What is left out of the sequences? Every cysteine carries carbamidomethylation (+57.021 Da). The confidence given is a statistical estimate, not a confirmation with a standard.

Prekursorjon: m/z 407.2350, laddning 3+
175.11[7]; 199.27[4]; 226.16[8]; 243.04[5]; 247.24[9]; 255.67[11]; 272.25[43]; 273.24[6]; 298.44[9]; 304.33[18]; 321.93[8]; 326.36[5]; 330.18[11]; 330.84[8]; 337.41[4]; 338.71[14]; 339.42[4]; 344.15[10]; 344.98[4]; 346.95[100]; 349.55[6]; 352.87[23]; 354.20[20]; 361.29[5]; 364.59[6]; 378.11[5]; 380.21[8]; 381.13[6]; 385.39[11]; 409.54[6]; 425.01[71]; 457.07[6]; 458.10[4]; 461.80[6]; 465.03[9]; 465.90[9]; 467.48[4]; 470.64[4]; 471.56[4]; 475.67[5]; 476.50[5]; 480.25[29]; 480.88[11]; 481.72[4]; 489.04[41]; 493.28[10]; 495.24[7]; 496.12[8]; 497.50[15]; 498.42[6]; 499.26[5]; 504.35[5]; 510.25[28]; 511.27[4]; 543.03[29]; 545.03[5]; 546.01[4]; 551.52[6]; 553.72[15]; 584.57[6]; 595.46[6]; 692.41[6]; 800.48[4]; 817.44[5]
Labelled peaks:
y6++ 346.95
y7++ 425.01
y2 272.25
y8++ 489.04
y4-H2O or y8-NH3++ 480.25
b4-H2O 510.25
b6-H2O++ 352.87
b3-H2O 354.20
b5-H2O++ 304.33
y3 385.39
a3 344.15
b8-H2O++ 465.90
y5++ 298.44
y1 175.11
y5 595.46
y6 692.41
Sequence: ENQRPPLLPR
ID confidence: very high
Chemical formula: C53H90N18O15 | Intensity explained: 56% | Cleavages seen: 7 of 9 | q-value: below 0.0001 | Protein: EMI domain containing 1 (EMID1, A0AAA9SKR0) | Residues: 202-211 | Organism: Bos taurus | Observed mass: 1218.683 Da | Order not shown by the fragments: E1-N2, P6-L7

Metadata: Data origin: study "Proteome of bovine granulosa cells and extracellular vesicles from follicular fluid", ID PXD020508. This sample is of Bos taurus origin. Sample details: material: follicular fluid extracellular vesicles; setting: small antral follicles 3-6 mm; extract: SDS-PAGE 10 bands, in-gel trypsin digest. Proteins were subjected to digestion with trypsin. For these measurements the instrument was LTQ Orbitrap Velos. Fragments were measured at unit resolution, so match them within 0.5 m/z.